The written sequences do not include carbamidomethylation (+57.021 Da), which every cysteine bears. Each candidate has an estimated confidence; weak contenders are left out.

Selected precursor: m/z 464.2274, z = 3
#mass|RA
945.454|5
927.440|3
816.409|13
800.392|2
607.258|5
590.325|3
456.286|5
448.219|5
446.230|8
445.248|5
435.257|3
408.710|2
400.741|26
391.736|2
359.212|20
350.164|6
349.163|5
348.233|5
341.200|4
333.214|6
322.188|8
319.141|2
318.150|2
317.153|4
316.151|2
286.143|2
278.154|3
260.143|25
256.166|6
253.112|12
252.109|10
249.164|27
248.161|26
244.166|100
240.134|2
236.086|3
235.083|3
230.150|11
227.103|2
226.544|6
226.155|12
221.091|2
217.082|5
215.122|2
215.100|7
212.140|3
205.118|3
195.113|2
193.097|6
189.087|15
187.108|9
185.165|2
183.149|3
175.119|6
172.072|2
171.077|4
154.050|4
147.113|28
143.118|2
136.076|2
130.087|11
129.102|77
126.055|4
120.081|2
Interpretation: SETKEPEEQSVK - high, 99%
Chemical formula: C57H95N15O25
Monoisotopic mass: 1389.6624 Da
Precursor mass error: -1.4 ppm
Share of listed intensity explained: 30%
Cleavages seen: 6 of 11
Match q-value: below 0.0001
From protein: Chemotaxis protein CheA (Ferpe_0477, H9UAS3)
Organism: Fervidobacterium pennivorans
Neutral mass: 1389.660 Da
Cleavage: one end was not made by the enzyme
Order not fixed by the main ion series: S1-E2, T3-K4, P6-E7, E8-Q9, S10-V11
Marked peaks:
129.102 → y1-H2O
147.113 → y1
189.087 → a2
816.409 → y7
130.087 → y1-NH3
446.230 → b4
215.100 → b4-NH3²⁺
333.214 → y3
217.082 → b2
945.454 → y8
590.325 → y5
927.440 → y8-H2O
408.710 → y7²⁺

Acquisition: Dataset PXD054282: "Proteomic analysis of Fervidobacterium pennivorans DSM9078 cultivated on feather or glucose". The biological material was derived from Fervidobacterium pennivorans DSM 9078. Conditions of this sample: strain: DSM 9078; genome: CP003260. Protease: trypsin. Measured on Orbitrap Exploris 480.